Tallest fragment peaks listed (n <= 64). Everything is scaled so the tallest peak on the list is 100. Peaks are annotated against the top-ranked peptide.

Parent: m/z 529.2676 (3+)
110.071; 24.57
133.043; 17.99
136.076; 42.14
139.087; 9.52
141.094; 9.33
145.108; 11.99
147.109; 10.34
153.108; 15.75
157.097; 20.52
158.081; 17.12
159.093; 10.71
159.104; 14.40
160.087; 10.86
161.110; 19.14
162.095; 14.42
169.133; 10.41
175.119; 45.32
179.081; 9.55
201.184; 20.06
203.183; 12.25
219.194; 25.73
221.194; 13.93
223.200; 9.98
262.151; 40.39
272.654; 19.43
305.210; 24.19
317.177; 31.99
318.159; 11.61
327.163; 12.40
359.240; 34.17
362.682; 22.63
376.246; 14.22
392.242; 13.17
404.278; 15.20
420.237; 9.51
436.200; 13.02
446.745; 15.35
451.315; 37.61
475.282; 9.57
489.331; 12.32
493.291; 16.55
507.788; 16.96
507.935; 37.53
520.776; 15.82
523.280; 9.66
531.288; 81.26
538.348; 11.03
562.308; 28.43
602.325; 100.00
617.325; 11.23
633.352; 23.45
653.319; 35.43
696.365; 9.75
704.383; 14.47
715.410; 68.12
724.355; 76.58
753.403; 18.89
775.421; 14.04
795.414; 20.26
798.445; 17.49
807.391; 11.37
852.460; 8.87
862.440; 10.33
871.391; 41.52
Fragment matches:
mz,ion
175.119,y1 +R
359.240,y3 +IA
531.288,y5 +GD
602.325,y6 +A
715.410,y7 +L
862.440,y8 +M[Oxidation]
392.242,b1 +[iTRAQ8plex]-S
493.291,b2 +T
653.319,b3 +C[Carbamidomethyl]
724.355,b4 +A
871.391,b5 +M[Oxidation]
798.445,y8-64
475.282,b2-18
807.391,b5-64
696.365,a4
507.935,precursor-64^3
133.043,Imm-C(cam)
305.210,whole tag
Putative IDs:
1. [iTRAQ8plex]-STC[Carbamidomethyl]AM[Oxidation]LAGDIAR, 0.99
Mods: an iTRAQ 8-plex tag on the N-terminus, carbamidomethylation on C3 and oxidation on M5
Theoretical neutral mass: 1584.7907 Da
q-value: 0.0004
Taxon: Phaeodactylum tricornutum
Order not fixed by the main ion series: G8-D9, I10-A11

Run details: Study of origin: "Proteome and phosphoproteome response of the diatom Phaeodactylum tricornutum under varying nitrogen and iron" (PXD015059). The sample was prepared from Phaeodactylum tricornutum. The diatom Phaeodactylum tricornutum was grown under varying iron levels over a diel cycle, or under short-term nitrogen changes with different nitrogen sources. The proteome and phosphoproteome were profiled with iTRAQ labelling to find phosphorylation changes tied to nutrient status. Sample details: material: cells. Protease for the digest: trypsin. Run on LTQ Orbitrap Velos.